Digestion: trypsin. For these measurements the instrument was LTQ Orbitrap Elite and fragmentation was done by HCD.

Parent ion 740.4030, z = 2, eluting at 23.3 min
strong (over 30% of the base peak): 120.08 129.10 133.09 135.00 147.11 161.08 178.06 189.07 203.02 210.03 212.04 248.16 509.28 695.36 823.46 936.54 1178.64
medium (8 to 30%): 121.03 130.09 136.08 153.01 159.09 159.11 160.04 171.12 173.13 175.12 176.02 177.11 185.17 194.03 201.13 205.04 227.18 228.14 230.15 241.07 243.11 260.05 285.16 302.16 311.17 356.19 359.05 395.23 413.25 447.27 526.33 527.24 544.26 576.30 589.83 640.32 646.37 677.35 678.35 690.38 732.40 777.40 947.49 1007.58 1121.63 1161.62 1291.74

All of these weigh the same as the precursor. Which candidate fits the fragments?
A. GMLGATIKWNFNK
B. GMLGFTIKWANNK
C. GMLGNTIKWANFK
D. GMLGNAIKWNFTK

D, that is, GMLGNAIKWNFTK. b and y ions that find a matching peak: 7 for A, 7 for B, 8 for C and 15 for D.

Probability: 0.90
Interpreted peaks: immonium F 120.08 | y1-H2O 129.10 | y1-NH3 130.09 | y1 147.11 | immonium W 159.09 | a2 161.08 | int. LG 171.12 | b2 189.07 | y2-H2O 230.15 | int. GNA 243.11 | y2 248.16 | int. LGN 285.16 | b3 302.16 | y3 395.23 | y4 509.28 | b6-NH3 527.24 | b6 544.26 | int. KWNF 576.30 | y10^2 589.83 | b7-NH3 640.32 | y11^2 646.37 | y5-H2O 677.35 | y5 695.36 | y6 823.46 | y7 936.54 | y8 1007.58 | y9 1121.63 | y10-NH3 1161.62 | y10 1178.64 | y11 1291.74